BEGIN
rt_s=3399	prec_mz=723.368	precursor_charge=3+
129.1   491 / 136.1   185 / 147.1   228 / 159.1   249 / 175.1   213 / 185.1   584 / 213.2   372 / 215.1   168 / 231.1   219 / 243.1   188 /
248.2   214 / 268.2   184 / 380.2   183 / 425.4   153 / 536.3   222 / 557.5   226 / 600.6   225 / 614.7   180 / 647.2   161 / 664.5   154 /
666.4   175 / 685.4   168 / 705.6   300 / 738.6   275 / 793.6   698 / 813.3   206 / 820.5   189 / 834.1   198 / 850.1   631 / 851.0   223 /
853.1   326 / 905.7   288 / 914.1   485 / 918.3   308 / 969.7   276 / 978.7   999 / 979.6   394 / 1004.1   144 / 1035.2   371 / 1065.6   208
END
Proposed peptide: VLEQIEEVDGRVYCSSITK
Assignment confidence: 99%
PTMs: none
Calculated monoisotopic mass: 2167.0831 Da
Intensity explained: 56%
Protein match: DNA (cytosine-5)-methyltransferase 1 (Dnmt1, P13864)
Taxon: Mus musculus
Peak labels:
y17²⁺: 978.7
y14²⁺: 793.6
y15²⁺: 850.1
a2: 185.1
y1-H2O: 129.1
y16²⁺: 914.1
b2: 213.2
y18²⁺: 1035.2
y17-H2O²⁺: 969.7
y1: 147.1
y10²⁺: 557.5
y2-NH3: 231.1
y2: 248.2
imm. Y: 136.1
y5²⁺: 268.2
y11²⁺: 614.7
y12²⁺: 664.5

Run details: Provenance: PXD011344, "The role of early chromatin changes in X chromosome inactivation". organism=Mus musculus. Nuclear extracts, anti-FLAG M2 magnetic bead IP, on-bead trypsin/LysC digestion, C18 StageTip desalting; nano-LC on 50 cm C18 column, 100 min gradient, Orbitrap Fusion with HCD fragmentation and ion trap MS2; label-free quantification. The sample: strain: TX1072 female embryonic stem cell line or derived clone; material: embryonic stem cell nuclear extract; extract: anti-FLAG immunoprecipitation, on-bead digest. Digestion of the proteins employed trypsin. These are HCD spectra acquired on Orbitrap Fusion. Fragment m/z values are accurate only to about 0.5.